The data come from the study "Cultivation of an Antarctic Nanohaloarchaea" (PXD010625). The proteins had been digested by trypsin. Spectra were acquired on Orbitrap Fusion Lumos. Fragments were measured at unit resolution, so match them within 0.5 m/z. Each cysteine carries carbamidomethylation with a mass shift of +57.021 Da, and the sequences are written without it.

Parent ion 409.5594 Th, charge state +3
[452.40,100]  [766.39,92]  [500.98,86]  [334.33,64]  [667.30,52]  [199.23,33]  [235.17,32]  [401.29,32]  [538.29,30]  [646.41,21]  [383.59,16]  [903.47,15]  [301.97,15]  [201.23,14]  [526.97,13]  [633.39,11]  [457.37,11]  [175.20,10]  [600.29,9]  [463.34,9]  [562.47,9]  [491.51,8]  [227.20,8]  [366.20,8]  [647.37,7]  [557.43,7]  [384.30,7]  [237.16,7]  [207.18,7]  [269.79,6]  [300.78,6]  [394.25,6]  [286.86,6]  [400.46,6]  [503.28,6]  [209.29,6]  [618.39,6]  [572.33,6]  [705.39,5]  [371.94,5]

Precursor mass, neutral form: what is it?
1225.656 Da. Working: subtract the proton mass 1.00728 from the m/z, then multiply by 3.

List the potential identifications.
LLPHVEHPER (prob. 99%)

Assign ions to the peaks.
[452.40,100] [y7 2+]  [766.39,92] [y6]  [500.98,86] [y8 2+]  [334.33,64] [y5 2+]  [667.30,52] [y5]  [199.23,33] [a2]  [235.17,32] [unknown]  [401.29,32] [y3]  [538.29,30] [y4]  [646.41,21] [unknown]  [383.59,16] [y6 2+]  [903.47,15] [y7]  [301.97,15] [y7 3+]  [201.23,14] [y3 2+]  [526.97,13] [b9 2+]  [633.39,11] [unknown]  [457.37,11] [unknown]  [175.20,10] [y1]  [600.29,9] [unknown]  [463.34,9] [unknown]  [562.47,9] [unknown]  [491.51,8] [unknown]  [227.20,8] [b2]  [366.20,8] [unknown]  [647.37,7] [unknown]  [557.43,7] [y9 2+]  [384.30,7] [unknown]  [237.16,7] [unknown]  [207.18,7] [unknown]  [269.79,6] [y4 2+]  [300.78,6] [unknown]  [394.25,6] [unknown]  [286.86,6] [unknown]  [400.46,6] [unknown]  [503.28,6] [unknown]  [209.29,6] [unknown]  [618.39,6] [unknown]  [572.33,6] [unknown]  [705.39,5] [unknown]  [371.94,5] [unknown]

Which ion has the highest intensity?
The ion at m/z 452.40 is y7 2+, corresponding to the last 7 residues (HVEHPER), charge 2+.

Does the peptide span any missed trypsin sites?
No, none.

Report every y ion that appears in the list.
y1, y3, y4, y5, y6, y7, y8 and y9.